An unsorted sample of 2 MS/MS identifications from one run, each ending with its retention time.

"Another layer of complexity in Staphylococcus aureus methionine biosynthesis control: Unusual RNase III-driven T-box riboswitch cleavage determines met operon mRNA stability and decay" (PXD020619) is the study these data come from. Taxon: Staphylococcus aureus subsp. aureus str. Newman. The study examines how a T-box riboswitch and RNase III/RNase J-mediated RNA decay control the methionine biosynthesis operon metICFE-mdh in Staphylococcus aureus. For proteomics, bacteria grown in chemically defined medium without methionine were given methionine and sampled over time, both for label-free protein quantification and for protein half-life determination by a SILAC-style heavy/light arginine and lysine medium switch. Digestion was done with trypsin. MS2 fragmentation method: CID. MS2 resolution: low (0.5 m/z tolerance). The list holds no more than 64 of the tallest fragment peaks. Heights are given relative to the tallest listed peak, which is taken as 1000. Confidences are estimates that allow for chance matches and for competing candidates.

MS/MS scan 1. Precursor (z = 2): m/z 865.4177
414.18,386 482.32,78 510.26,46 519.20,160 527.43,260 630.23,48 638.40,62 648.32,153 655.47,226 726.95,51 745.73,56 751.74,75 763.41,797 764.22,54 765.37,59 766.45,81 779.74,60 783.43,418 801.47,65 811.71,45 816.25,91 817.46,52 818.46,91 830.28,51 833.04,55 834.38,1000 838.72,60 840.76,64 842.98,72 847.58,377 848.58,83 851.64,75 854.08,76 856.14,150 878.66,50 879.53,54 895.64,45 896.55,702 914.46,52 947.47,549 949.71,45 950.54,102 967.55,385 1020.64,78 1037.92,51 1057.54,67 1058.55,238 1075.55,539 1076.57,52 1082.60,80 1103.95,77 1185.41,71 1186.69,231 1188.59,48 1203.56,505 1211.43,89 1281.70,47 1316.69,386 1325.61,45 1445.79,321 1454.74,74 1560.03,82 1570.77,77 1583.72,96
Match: [+57.0215]-INELQQLADENEEK
Estimated probability: 85%
Peak annotations:
519.20 → y4
648.32 → y5 +E
763.41 → y6 +D
834.38 → y7 +A
947.47 → y8 +L
1075.55 → y9 +Q
1203.56 → y10 +Q
1316.69 → y11 +L
1445.79 → y12 +E
414.18 → b3 +[+57.0215]-INE
527.43 → b4 +L
655.47 → b5 +Q
783.43 → b6 +Q
896.55 → b7 +L
967.55 → b8 +A
1082.60 → b9 +D
1211.43 → b10 +E
1325.61 → b11 +N
1454.74 → b12 +E
1583.72 → b13 +E
630.23 → y5-H2O
1057.54 → y9-H2O
1058.55 → y9-NH3
510.26 → b4-NH3
638.40 → b5-NH3
765.37 → b6-H2O
766.45 → b6-NH3
879.53 → b7-NH3
950.54 → b8-NH3
856.14 → precursor-H2O 2+
764.22 → y6 13C
1076.57 → y9 13C
Retention time: 76.8 min

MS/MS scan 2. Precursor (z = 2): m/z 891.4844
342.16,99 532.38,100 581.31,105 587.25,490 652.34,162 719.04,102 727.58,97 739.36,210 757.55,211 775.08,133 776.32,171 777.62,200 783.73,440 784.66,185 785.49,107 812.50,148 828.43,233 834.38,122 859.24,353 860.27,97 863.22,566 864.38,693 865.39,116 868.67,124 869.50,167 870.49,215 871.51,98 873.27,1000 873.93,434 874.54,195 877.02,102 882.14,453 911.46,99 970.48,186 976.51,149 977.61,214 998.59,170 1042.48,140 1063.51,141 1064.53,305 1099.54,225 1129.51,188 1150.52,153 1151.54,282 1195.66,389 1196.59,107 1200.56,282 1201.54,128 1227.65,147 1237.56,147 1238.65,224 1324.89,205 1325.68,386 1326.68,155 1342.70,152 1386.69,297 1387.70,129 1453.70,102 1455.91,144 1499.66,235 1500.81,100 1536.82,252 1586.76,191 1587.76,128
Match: NVILDKEAAAGLPEDVK
Estimated probability: 99%
Peak annotations:
587.25 → y5
828.43 → y8 +AGL
970.48 → y10 +AA
1099.54 → y11 +E
1227.65 → y12 +K
1342.70 → y13 +D
1455.91 → y14 +L
834.38 → y16 2+ +VI
812.50 → b7
1195.66 → b12
1536.82 → b15 +PED
739.36 → y7-H2O
1325.68 → y13-NH3
1064.53 → b11-H2O
882.14 → precursor-H2O 2+
1196.59 → b12 13C
1326.68 → y13-NH3 13C
Retention time: 71.1 min